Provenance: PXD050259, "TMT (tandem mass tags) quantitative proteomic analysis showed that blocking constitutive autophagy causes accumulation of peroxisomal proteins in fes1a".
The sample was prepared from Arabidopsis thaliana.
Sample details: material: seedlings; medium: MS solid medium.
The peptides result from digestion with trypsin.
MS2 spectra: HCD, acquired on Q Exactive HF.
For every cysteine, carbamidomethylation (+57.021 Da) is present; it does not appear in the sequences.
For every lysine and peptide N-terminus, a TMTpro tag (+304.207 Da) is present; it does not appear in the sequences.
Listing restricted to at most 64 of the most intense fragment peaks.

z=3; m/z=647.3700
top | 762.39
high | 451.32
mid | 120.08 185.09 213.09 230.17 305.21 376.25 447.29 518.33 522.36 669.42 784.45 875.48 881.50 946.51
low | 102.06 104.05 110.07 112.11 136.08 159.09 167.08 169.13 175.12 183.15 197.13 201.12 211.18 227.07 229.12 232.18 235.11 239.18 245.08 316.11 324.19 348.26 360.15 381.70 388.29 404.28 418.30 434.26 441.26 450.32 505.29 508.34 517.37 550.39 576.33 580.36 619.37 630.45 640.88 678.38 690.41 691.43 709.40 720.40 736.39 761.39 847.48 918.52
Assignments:
| m/z | ion |
|---|---|
| 451.32 | y1 +K |
| 522.36 | y2 +A |
| 669.42 | y3 +F |
| 784.45 | y4 +D |
| 881.50 | y5 +P |
| 441.26 | y5(2+) |
| 376.25 | b1 +A |
| 447.29 | b2 +A |
| 518.33 | b3 +A |
| 762.39 | b5 +ED |
| 875.48 | b6 +L |
| 946.51 | b7 +A |
| 348.26 | a1 |
| 847.48 | a6 |
| 918.52 | a7 |
| 185.09 | PD-CO internal |
| 201.12 | DL-CO internal |
| 213.09 | PD internal |
| 227.07 | ED-H2O internal |
| 229.12 | DL internal |
| 245.08 | ED internal |
| 316.11 | AED internal |
| 360.15 | PDF internal |
| 102.06 | immonium E |
| 120.08 | immonium F |
| 305.21 | cleaved tag |
Best hit: AAAEDLAIPDFAK
How sure: secure, 99%
Alternative assignments: none
PTMs: only the fixed ones | Elemental formula: C76[13C]14H144N16[15N]4O26 | Precursor error: -1.5 ppm | Bond coverage: 11 of 12 | Measured neutral mass: 1939.088 Da | Order not shown by the fragments: E4-D5